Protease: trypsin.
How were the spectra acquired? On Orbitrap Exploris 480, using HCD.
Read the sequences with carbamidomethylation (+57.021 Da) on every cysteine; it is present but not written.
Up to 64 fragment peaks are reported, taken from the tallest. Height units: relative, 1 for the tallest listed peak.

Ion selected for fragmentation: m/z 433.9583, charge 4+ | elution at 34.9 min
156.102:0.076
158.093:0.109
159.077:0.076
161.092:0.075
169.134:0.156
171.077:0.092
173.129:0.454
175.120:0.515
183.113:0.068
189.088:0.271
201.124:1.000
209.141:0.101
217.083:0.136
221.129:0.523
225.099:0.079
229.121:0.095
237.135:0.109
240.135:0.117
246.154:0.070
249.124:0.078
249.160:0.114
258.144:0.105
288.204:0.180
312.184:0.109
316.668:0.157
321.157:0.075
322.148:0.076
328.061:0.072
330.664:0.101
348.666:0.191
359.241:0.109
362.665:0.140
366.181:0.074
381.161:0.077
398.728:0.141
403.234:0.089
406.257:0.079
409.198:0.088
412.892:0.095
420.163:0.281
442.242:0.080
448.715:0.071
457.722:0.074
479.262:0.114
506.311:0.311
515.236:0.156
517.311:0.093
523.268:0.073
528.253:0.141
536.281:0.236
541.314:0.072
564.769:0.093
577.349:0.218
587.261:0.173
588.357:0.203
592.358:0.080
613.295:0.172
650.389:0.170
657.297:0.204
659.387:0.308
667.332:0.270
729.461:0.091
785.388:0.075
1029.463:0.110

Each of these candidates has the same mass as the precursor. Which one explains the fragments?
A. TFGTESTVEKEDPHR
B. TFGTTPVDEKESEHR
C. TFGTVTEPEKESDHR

(B)
Matched b and y ions stand at 2 for A, 11 for B and 3 for C.

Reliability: secure, 99%
Interpreted peaks: a(2) 221.129 | y(1) 175.120 | y(5) 657.297 | y(10) 2+ 613.295 | y(8) 2+ 515.236 | y(4) 528.253 | y(8) 1029.463 | y(1)-NH3 158.093 | y(9) 2+ 564.769 | y(10) 3+ 409.198 | b(2) 249.124 | y(6) 785.388 | y(7) 2+ 457.722 | y(7)-H2O 2+ 448.715